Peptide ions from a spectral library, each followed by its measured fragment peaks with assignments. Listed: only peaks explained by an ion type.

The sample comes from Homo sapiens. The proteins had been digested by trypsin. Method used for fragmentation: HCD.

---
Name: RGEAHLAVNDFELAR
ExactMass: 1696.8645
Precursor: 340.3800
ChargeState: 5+
peakList:
  110.073: 148  # H immonium
  112.088: 42  # R-NH3 immonium
  120.082: 880  # F immonium
  143.119: 25  # int AV-CO
  157.110: 17  # y1-H2O+
  157.135: 24  # int LA-CO
  158.094: 129  # y1-NH3+
  159.078: 44  # int GE-CO
  171.115: 20  # int AV
  175.121: 426  # y1+
  180.126: 24  # y3++
  185.130: 39  # int LA
  187.073: 22  # int GE
  202.084: 27  # int ND-CO
  209.106: 21  # int AH
  214.133: 98  # b2+
  229.132: 157  # y2-NH3+
  230.079: 62  # int ND
  235.110: 167  # int DF-CO
  246.158: 887  # y2+
  263.105: 27  # int DF
  267.134: 29  # b5-H2O++
  276.140: 798  # b5++
  315.179: 19  # a3+
  322.190: 47  # int AHL
  323.678: 49  # b6-H2O++
  329.148: 34  # int VND
  332.683: 733  # b6++
  342.217: 25  # y3-NH3+
  343.176: 81  # b3+
  359.197: 51  # b7-H2O++
  359.243: 480  # y3+
  368.202: 999  # b7++
  377.148: 25  # int NDF
  386.218: 47  # a4+
  393.229: 25  # int AHLA
  400.187: 30  # int AVND
  414.214: 218  # b4+
  417.737: 175  # b8++
  470.277: 290  # y4-H2O+
  474.759: 120  # b9++
  488.287: 318  # y4+
  523.277: 112  # a5+
  523.760: 142  # b10-NH3++
  532.273: 383  # b10++
  551.274: 795  # b5+
  635.357: 95  # y5+
  664.360: 117  # b6+
  707.401: 22  # a7+
  735.395: 81  # b7+
  750.386: 31  # y6+
  834.462: 20  # b8+
  1063.533: 20  # b10+
Certainty: 90%

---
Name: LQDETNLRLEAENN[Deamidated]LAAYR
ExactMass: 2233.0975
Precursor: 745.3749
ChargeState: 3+
peakList:
  175.119: 157  # y1+
  225.123: 210  # b2-NH3+
  242.150: 320  # b2+
  244.093: 110  # int QD
  357.176: 133  # b3+
  409.218: 101  # y3+
  480.256: 218  # y4+
  593.340: 759  # y5+
  708.367: 182  # y6+
  710.863: 90  # y12++
  767.405: 98  # y13++
  822.410: 228  # y7+
  824.424: 142  # y14++
  874.949: 220  # y15++
  939.469: 228  # y16++
  988.476: 108  # y17-NH3++
  996.984: 999  # y17++
  1022.487: 121  # y9+
  1052.501: 337  # y18-NH3++
  1061.013: 133  # y18++
  1061.514: 197  # y18++ 13C
Certainty: 98%

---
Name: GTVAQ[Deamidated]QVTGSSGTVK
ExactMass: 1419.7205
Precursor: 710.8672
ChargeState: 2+
peakList:
  129.102: 20  # y1-H2O+
  130.086: 41  # y1-NH3+
  147.112: 112  # y1+
  171.113: 31  # int VA
  201.087: 46  # int AQ[Deamidated]
  228.133: 25  # int QV
  230.114: 109  # int Q[Deamidated]Q-CO
  240.135: 447  # b3-H2O+
  246.181: 29  # y2+
  258.109: 38  # int Q[Deamidated]Q
  258.145: 116  # b3+
  301.188: 46  # a4+
  311.171: 88  # b4-H2O+
  329.148: 44  # int AQ[Deamidated]Q
  329.183: 196  # b4+
  404.250: 91  # y4+
  440.215: 142  # b5-H2O+
  458.223: 33  # b5+
  491.283: 151  # y5+
  568.274: 118  # b6-H2O+
  578.316: 169  # y6+
  586.285: 35  # b6+
  635.336: 525  # y7+
  667.339: 143  # b7-H2O+
  685.354: 108  # b7+
  718.378: 32  # y8-H2O+
  736.384: 999  # y8+
  786.389: 31  # b8+
  835.452: 546  # y9+
  945.511: 27  # y10-H2O+
  946.488: 132  # y10-NH3+
  963.513: 402  # y10+
  1074.539: 30  # y11-H2O+
  1075.520: 26  # y11-NH3+
  1092.555: 213  # y11+
  1163.596: 145  # y12+
Certainty: 98%